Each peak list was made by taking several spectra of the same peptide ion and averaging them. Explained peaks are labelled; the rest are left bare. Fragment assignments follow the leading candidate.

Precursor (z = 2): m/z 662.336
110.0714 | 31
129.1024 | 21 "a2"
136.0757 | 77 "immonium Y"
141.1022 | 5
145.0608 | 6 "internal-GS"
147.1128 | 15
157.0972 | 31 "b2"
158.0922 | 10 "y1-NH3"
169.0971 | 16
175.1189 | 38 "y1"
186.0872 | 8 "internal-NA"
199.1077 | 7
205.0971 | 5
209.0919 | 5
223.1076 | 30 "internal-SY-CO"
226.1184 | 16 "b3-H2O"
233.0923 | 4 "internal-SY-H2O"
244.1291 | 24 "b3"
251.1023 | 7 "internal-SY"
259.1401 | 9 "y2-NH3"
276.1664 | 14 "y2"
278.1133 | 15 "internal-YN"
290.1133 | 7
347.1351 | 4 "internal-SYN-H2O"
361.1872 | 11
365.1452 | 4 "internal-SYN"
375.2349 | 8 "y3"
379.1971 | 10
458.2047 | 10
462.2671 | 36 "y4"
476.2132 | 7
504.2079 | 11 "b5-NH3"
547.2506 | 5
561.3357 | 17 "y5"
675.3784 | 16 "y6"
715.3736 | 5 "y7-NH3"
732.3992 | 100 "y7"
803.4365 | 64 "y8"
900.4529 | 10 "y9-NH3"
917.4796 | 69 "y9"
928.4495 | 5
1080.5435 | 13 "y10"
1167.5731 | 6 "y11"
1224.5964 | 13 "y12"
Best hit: VGSYNAGNVSVTR (99%)
Mods: none
Elemental formula: C55H90N18O20
Monoisotopic mass: 1322.6579 Da
Share of listed intensity explained: 83%
Organism: Escherichia coli
Order not shown by the fragments: none

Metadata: organism=Escherichia coli. Acquired with HCD fragmentation.